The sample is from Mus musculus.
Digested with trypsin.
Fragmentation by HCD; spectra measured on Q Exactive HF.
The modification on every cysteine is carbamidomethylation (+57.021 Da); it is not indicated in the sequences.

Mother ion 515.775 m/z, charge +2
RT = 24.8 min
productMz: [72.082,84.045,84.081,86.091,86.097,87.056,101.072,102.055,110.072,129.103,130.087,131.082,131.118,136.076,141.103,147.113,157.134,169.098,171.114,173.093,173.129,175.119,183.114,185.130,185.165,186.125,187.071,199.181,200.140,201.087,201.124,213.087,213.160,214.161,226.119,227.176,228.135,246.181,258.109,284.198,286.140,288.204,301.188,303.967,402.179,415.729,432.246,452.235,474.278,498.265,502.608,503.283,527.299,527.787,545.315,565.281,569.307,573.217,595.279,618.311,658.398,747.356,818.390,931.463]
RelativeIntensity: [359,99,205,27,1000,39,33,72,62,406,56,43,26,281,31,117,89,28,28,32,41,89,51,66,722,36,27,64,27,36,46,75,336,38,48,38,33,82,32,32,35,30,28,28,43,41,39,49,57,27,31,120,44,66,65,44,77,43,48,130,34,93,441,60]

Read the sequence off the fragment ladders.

Converting the precursor at m/z 515.775 (2+) to neutral mass gives 1029.535 Da.

The y-ion series, read from the C-terminus, with a start of 19.018 (water plus a proton):
y1 147.113: +128.095 = K
y2 246.181: +99.068 = V
y? 432.246: +186.065 = tentatively W, or A + D, or E + G, order unknown
y? 503.283: +71.037 = A
y? 618.311: +115.028 = D
y? 747.356: +129.045 = E
y? 818.390: +71.034 = A
From the last y ion to the intact peptide (MH+): 212.15 = tentatively L/I + V, order unknown

b ladder (N-terminus first), start = proton (1.007):
b2 213.160: +212.153 = tentatively L/I + V, order unknown
b3 284.198: +71.038 = A

Result: [212.153 Da]AEDA[186.065 Da]VK, incomplete where a mass is shown.

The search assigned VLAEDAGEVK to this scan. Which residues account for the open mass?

VL weighs 212.152, for the gap of 212.153.
GE weighs 186.064, for the gap of 186.065.
Its calculated mass is 1029.534 Da, and the precursor gives 1029.535.

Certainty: 99%
Annotated peaks: 147.113 is y1+ +K; 246.181 is y2+ +V; 432.246 is y4+ +GE; 503.283 is y5+ +A; 618.311 is y6+ +D; 747.356 is y7+ +E; 818.390 is y8+ +A; 213.160 is b2+ +VL; 284.198 is b3+ +A; 129.103 is y1-H2O+; 130.087 is y1-NH3+; 185.165 is a2+; 157.134 is internal-LA-CO; 173.093 is internal-AE-CO; 185.130 is internal-LA; 187.071 is internal-DA; 201.087 is internal-AE; 258.109 is internal-AGE; 286.140 is internal-GEV; 72.082 is immonium V; 84.045 is immonium E-H2O; 84.081 is immonium K-NH3; 86.097 is immonium L/I; 102.055 is immonium E